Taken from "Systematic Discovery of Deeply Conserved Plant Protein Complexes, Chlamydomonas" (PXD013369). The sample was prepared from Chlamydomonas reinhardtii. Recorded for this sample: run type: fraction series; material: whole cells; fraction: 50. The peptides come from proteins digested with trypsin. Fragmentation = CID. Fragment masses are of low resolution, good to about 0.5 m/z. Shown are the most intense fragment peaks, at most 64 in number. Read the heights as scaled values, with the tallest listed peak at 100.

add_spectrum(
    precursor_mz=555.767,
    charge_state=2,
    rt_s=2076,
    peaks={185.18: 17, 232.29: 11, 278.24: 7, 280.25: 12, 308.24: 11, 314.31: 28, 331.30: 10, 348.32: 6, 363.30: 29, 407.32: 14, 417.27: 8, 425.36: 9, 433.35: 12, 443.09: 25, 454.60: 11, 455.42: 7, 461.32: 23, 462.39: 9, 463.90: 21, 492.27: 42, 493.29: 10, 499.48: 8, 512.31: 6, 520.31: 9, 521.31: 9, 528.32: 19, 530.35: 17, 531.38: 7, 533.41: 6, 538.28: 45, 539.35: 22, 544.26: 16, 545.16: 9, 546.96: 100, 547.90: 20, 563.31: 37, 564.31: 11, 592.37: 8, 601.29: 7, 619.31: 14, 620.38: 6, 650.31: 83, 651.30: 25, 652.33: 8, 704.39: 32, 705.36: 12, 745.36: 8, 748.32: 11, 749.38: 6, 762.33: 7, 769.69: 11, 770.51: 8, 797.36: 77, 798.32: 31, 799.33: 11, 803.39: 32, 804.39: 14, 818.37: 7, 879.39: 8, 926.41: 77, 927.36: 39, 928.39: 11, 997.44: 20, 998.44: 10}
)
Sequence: IAEFSAEMGR - secure, 99%
Calculated monoisotopic mass: 1109.5175 Da
Share of listed intensity explained: 64%
Bonds covered: 8 of 9
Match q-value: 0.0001
Source protein: Uncharacterized protein (CHLRE_02g099150v5, A8I1Y7)
Protein positions: 160-169
Species: Chlamydomonas reinhardtii
Order not fixed by the main ion series: G9-R10
Fragment annotation: 185.18 = b2 | 232.29 = y2 | 314.31 = b3 | 363.30 = y3 | 433.35 = a4 | 461.32 = b4 | 462.39 = b4 isotope | 463.90 = y8++ | 492.27 = y4 | 493.29 = y4 isotope | 499.48 = y9++ | 520.31 = a5 | 530.35 = b5-H2O | 531.38 = b5-H2O isotope | 546.96 = p-H2O++ | 563.31 = y5 | 564.31 = y5 isotope | 601.29 = b6-H2O | 619.31 = b6 | 620.38 = b6 isotope | 650.31 = y6 | 651.30 = y6 isotope | 748.32 = b7 | 749.38 = b7 isotope | 797.36 = y7 | 798.32 = y7 isotope | 879.39 = b8 | 926.41 = y8 | 927.36 = y8 isotope | 997.44 = y9 | 998.44 = y9 isotope